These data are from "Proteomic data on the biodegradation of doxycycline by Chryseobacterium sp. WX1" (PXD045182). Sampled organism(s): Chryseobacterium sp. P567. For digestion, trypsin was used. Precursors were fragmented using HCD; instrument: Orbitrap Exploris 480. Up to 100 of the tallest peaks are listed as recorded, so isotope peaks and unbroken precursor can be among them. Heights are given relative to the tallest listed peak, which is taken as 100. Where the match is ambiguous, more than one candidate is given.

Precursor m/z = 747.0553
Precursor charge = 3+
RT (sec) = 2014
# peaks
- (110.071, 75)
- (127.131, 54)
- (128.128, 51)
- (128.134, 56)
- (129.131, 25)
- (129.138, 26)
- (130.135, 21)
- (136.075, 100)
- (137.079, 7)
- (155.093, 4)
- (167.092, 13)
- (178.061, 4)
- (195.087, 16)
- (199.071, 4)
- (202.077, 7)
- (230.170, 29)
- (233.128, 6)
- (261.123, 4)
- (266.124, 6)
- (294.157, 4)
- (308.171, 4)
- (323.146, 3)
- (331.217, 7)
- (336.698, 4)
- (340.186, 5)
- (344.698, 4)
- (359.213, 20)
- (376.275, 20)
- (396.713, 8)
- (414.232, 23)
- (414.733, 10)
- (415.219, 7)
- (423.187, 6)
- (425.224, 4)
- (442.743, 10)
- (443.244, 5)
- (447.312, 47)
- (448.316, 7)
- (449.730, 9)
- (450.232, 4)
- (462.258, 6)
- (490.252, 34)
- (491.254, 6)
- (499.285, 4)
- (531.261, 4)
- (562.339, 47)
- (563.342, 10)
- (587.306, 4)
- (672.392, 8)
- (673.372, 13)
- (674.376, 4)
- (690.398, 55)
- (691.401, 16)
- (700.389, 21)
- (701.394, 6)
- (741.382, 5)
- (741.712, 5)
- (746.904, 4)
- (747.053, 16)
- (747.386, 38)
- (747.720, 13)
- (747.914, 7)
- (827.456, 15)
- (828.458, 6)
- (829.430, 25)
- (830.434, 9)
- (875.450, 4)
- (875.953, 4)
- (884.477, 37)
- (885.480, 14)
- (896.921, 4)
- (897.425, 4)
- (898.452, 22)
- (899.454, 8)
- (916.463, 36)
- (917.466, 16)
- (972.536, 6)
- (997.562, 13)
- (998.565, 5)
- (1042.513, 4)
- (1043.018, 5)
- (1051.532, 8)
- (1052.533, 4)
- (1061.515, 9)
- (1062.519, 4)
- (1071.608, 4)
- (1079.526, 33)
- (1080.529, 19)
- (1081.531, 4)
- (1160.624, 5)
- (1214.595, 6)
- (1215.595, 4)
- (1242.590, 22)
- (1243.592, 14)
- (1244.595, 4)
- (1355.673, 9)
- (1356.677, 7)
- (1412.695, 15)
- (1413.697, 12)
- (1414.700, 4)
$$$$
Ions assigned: imm Y 136.075, imm H 110.071, tag reporter 128.134, y4 690.398, tag reporter 127.131, tag reporter 128.128, y2 447.312, y3 562.339, precursor³⁺ iso1 747.386, y6 884.477, b6 916.463, b2 490.252, b7 1079.526, whole tag 230.170, tag reporter 129.138, b5 829.430, tag reporter 129.131, y5²⁺ 414.232, b6-H2O 898.452, b8 1242.590, tag reporter 130.135, b4 700.389, b1 359.213, y1 376.275, b7 iso1 1080.529, y4 iso1 691.401, int(GH) 195.087, b6 iso1 917.466, precursor³⁺ 747.053, b10 1412.695, y5 827.456, y6 iso1 885.480, b8 iso1 1243.592, y4-NH3 673.372, y7 997.562, precursor³⁺ iso2 747.720, int(GH-CO) 167.092, b10 iso1 1413.697, y3 iso1 563.342, y6²⁺ 442.743, y5²⁺ iso1 414.733, b7-H2O 1061.515, b5 iso1 830.434, b9 1355.673, a7 1051.532, y4-H2O 672.392, b6-H2O iso1 899.454, imm Y iso1 137.079, y2 iso1 448.316, b9 iso1 1356.677, a1 331.217, b2 iso1 491.254, int(HQ) 266.124, b4 iso1 701.394, a8 1214.595, y5 iso1 828.458, a2 462.258, y7 iso1 998.565, precursor-NH3³⁺ 741.382, precursor-NH3³⁺ iso1 741.712, y6²⁺ iso1 443.244, y8 1160.624, int(PLE) 340.186, y7²⁺ 499.285, b7 iso2 1081.531, a8 iso1 1215.595, b7-H2O iso1 1062.519, b10 iso2 1414.700, y4-H2O²⁺ 336.698, y13²⁺ iso1 875.953, b13²⁺ iso1 897.425, a7 iso1 1052.533, y13²⁺ 875.450, b8 iso2 1244.595, b3 587.306, b13²⁺ 896.921, int(IGH) 308.171, y4-NH3 iso1 674.376, int(GHQ) 323.146
ID: [+229.1629]-EMPLESYYIGHQDAK[+229.1629]
Chance of being right: 0.99
Elemental formula: C95[13C]8H157N21[15N]2O30S | Theoretical neutral mass: 2238.1396 Da | Mass error: +2.0 ppm | Share of listed intensity explained: 93% | Backbone bonds with an ion: 14 of 14 | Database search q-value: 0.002 | Neutral mass: 2238.144 Da | Stretches of unproven order: none